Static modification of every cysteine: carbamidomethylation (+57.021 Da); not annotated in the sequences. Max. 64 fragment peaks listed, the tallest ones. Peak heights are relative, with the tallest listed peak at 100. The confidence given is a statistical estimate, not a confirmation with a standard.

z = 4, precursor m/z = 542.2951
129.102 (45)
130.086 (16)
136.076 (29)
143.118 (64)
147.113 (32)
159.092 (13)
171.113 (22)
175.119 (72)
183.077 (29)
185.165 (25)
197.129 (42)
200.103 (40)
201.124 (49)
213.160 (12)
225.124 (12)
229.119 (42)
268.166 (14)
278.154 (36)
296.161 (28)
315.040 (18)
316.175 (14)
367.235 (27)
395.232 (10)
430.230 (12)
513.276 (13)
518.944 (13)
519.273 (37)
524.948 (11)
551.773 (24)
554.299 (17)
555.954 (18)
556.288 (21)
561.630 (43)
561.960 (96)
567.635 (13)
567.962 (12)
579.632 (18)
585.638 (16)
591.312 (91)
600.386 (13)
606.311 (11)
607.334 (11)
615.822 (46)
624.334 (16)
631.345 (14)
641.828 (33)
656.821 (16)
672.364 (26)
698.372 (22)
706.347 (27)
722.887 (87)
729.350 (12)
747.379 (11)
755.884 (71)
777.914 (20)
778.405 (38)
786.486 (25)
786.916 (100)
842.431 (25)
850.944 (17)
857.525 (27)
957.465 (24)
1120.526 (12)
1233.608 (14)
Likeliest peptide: [Gln->pyro-Glu]-QLAVAQQTLKNELDRYHR (confidence 99%)
Mods: cyclisation to pyroglutamate on the N-terminus
Molecular formula: C94H152N30O29
Calculated mass: 2165.1341 Da
Matched intensity: 57%
From protein: Filensin (BFSP1, Q12934)
Neutral mass: 2165.151 Da
Annotation: y1 at 175.119 | y4 at 631.345 | y4++ at 316.175 | y6++ at 430.230 | y8++ at 551.773 | y9++ at 615.822 | y10++ at 672.364 | y11++ at 722.887 | y12++ at 786.916 | y12+++ at 524.948 | y13++ at 850.944 | y13+++ at 567.635 | y14+++ at 591.312 | y15+++ at 624.334 | b2 at 225.124 | b3 at 296.161 | b4 at 395.232 | y5-NH3 at 729.350 | y6-NH3 at 842.431 | y12-H2O++ at 777.914 | y12-NH3++ at 778.405 | b3-H2O at 278.154 | a2 at 197.129 | a3 at 268.166 | a4 at 367.235 | internal-AV-CO at 143.118 | internal-AV at 171.113 | internal-AQ at 200.103 | internal-LD-CO at 201.124 | internal-LD at 229.119 | imm Y at 136.076

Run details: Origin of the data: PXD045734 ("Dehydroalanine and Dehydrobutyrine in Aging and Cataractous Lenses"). The sample material stems from Homo sapiens. Lens regions homogenized and split into water-soluble, urea-soluble and urea-insoluble fractions; reduced, alkylated, trypsin-digested, STAGE-tip cleaned; nanoLC C18 90-min gradient, Q Exactive Plus, data-dependent HCD MS/MS. Conditions of this sample: material: lens fiber cells; extract: urea-insoluble fraction; lens region: outer nucleus. The peptides result from digestion with trypsin. These are HCD spectra.